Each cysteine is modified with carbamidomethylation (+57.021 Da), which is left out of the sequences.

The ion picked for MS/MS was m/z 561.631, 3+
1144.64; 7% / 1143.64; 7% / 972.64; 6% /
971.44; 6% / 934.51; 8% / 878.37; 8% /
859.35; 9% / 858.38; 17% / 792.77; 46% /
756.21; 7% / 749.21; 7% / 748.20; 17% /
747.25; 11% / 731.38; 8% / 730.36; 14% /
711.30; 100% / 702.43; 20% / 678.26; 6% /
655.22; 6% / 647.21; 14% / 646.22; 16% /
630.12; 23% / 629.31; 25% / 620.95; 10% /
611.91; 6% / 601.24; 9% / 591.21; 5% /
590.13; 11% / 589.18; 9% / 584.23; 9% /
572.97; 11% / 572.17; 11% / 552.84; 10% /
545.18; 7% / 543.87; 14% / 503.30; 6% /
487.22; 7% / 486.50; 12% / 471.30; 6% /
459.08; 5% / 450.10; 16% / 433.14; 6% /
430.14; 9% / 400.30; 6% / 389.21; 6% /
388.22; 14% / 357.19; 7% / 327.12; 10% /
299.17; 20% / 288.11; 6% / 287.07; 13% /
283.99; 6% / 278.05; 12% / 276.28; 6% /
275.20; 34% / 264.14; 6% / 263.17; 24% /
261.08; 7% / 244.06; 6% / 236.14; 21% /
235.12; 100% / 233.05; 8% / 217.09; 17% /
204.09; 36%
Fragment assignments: 204.09 = y2; 275.20 = y3; 388.22 = y4; 487.22 = y5; 244.06 = y5++; 601.24 = y6; 730.36 = y7; 858.38 = y8; 430.14 = y8++; 287.07 = y8+++; 971.44 = y9; 486.50 = y9++; 543.87 = y10++; 1143.64 = y11; 572.17 = y11++; 629.31 = y12++; 711.30 = y13++; 792.77 = y14++; 263.17 = b2; 584.23 = y6-NH3; 235.12 = a2; 731.38 = y7 13C; 859.35 = y8 13C
Sequence: VYYNGDIKENVLAGK
Confidence: confident, 99%
Runners-up: none
Chemical formula: C76H119N19O24; Bond coverage: 13 of 14; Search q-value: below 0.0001; Source protein: Ketol-acid reductoisomerase (NADP(+)) (ilvC, P37253); Position in protein: 4-18; Species: Bacillus subtilis; Observed mass: 1681.871 Da

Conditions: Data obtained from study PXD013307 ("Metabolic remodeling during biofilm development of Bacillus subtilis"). The sample material stems from Bacillus subtilis subsp. subtilis NCIB 3610 = ATCC 6051 = DSM 10. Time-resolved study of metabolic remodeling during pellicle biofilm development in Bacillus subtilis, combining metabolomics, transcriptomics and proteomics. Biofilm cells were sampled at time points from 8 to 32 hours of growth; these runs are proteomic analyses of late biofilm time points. Sample conditions: strain: NCIB 3610; material: pellicle biofilm cells; time: 32 h. Cleavage enzyme: trypsin. Peptide fragmentation: HCD. MS2 resolution: low (0.5 m/z tolerance).